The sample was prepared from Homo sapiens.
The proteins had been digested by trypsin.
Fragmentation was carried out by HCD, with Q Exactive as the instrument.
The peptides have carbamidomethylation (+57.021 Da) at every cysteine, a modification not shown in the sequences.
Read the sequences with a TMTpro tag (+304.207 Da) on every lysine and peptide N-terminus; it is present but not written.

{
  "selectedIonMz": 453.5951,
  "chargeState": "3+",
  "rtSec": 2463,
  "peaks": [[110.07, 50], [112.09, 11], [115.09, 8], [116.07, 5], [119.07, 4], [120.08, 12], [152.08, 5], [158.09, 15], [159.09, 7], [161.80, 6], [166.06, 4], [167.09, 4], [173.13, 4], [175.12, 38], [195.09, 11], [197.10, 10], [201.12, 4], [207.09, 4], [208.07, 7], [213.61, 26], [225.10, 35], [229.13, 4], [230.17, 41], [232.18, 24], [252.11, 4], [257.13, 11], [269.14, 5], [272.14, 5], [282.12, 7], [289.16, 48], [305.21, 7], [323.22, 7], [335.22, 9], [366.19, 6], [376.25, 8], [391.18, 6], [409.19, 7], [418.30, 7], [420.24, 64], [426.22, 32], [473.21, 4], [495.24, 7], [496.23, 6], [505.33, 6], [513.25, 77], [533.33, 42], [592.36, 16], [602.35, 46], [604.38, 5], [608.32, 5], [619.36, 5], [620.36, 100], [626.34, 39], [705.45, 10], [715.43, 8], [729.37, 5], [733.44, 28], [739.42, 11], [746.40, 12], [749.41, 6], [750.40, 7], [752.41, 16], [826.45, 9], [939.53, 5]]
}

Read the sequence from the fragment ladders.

A neutral mass of 1357.763 Da follows from the precursor at m/z 453.5951 with charge 3+.

y-ion ladder, read starting at the C-terminus, from H2O plus a proton (19.018):
y1 175.12: +156.10 = R
y(n) 289.16: +114.04 = perhaps N, or G + G
y(n) 426.22: +137.06 = H
y(n) 513.25: +87.03 = S
y(n) 626.34: +113.09 = L/I
y(n) 739.42: +113.08 = L/I
y(n) 826.45: +87.03 = S
y(n) 939.53: +113.08 = L/I
What remains between the final y ion and the whole peptide (MH+)? 419.24 = D with the terminal +304.21

Reading the b ions from the N-terminus, with a proton (1.007) as the start:
b1 420.24: +419.23 = D with the terminal +304.21
b2 533.33: +113.09 = L/I
b3 620.36: +87.03 = S
b4 733.44: +113.08 = L/I

Combined: DLSLLSH[114.04 Da]R. These steps give only the mass of each gap. L stands for leucine or isoleucine, which have the same mass.

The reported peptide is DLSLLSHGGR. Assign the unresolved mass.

- GG: calculated 114.043, observed 114.04
The whole peptide comes to 1357.764 Da, against 1357.763 measured.

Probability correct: 0.99
Explained peaks: 620.36 -> b3, 513.25 -> y5, 420.24 -> b1, 110.07 -> H immonium, 289.16 -> y3, 602.35 -> b3-H2O, 533.33 -> b2, 626.34 -> y6, 175.12 -> y1, 225.10 -> int SH, 426.22 -> y4, 733.44 -> b4, 213.61 -> y4^2+, 592.36 -> a3, 158.09 -> y1-NH3, 195.09 -> int HG, 257.13 -> y5^2+, 112.09 -> R-NH3 immonium, 739.42 -> y7, 197.10 -> int SH-CO, 705.45 -> a4, 826.45 -> y8, 715.43 -> b4-H2O, 409.19 -> y4-NH3, 495.24 -> y5-H2O, 305.21 -> intact tag, 282.12 -> int SHG, 505.33 -> a2, 496.23 -> y5-NH3, 272.14 -> y3-NH3, 939.53 -> y9, 608.32 -> y6-H2O, 201.12 -> int LS, 173.13 -> int LS-CO, 167.09 -> int HG-CO, 252.11 -> int HGG, 207.09 -> int SH-H2O